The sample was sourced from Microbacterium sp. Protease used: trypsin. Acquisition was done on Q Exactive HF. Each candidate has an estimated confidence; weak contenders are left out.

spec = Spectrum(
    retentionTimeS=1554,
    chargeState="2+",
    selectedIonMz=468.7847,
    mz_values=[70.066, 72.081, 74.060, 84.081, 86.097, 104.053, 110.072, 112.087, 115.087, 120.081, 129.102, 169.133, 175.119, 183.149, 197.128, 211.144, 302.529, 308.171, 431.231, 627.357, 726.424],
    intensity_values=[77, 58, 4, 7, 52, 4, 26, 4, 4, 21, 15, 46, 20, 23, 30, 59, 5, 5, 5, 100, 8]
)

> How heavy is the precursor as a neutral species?
935.555 Da, obtained as 2 × (m/z − 1.00728).

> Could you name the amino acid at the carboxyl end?
R (arginine).

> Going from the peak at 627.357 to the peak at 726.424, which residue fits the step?
With a residue mass of 99.068, valine (V) matches the gap of 99.067.

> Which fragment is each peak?
627.357  y5
70.066  imm P
211.144  b2
72.081  imm V
86.097  imm L/I
169.133  PV-CO internal
197.128  PV internal
183.149  a2
175.119  y1
726.424  y6
112.087  imm R-NH3

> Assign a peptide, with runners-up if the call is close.
LPVPVQQR
Confidence in the match: 99%

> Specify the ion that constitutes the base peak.
The annotation at m/z 627.357 is y5, which stands for the last 5 residues (PVQQR), charge 1+.

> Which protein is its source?
Chromosome partitioning protein ParB (RSA3_06705, A0A147F991, Microbacterium testaceum), residues 204 to 211; it is shared, with other genes numbering 4.

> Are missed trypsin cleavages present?
There are none.

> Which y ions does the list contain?
y1, y5 and y6.